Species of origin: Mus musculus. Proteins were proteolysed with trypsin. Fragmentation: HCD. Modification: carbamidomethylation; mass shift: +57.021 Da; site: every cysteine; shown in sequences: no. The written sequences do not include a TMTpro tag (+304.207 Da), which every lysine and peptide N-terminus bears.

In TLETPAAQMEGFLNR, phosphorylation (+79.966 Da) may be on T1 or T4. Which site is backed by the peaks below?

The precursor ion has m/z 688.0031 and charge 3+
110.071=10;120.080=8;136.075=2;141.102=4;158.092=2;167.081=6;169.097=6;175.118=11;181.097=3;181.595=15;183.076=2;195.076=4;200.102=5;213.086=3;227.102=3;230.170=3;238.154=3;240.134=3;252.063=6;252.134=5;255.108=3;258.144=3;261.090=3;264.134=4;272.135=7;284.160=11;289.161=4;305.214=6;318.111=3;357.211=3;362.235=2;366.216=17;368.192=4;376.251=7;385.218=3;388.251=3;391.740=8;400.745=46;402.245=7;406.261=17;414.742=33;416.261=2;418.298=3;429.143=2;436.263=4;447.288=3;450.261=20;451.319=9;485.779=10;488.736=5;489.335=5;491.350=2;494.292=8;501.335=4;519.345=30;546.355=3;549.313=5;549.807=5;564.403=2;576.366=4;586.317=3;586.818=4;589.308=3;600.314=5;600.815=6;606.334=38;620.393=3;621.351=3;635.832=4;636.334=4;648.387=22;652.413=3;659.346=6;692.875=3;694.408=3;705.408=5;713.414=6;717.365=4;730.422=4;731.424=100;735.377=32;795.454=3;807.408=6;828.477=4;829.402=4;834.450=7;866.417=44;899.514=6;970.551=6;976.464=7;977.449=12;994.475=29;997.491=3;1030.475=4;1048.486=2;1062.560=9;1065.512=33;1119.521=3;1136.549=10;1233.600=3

The position is T4, as in TLET[Phospho]PAAQMEGFLNR. b1 at 406.261, b2 at 519.345 and b3 at 648.387 can be matched with the modification on T4, but not with it on T1.

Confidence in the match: firm, 99%
Ions assigned: 731.424 -> b4-H3PO4; 866.417 -> y7; 606.334 -> y5; 1065.512 -> y9; 735.377 -> y6; 519.345 -> b2; 994.475 -> y8; 648.387 -> b3; 406.261 -> b1; 977.449 -> y8-NH3; 175.118 -> y1; 1136.549 -> y10; 120.080 -> imm(F); 976.464 -> y8-H2O; 272.135 -> y2-NH3; 402.245 -> y3; 970.551 -> b7-H3PO4; 169.097 -> PA internal; 305.214 -> tag ion; 899.514 -> b6-H3PO4; 200.102 -> AQ internal; 488.736 -> y8-H2O^2; 549.313 -> y4; 829.402 -> b4; 501.335 -> b2-H2O; 289.161 -> y2; 717.365 -> y6-H2O; 828.477 -> b5-H3PO4; 141.102 -> PA-CO internal; 368.192 -> y6^2; 1233.600 -> y11; 620.393 -> a3; 997.491 -> b6; 1119.521 -> y10-NH3; 240.134 -> PAA internal; 589.308 -> y5-NH3; 385.218 -> y3-NH3; 318.111 -> MEG internal; 261.090 -> ME internal; 158.092 -> y1-NH3; 1048.486 -> y9-NH3; 491.350 -> a2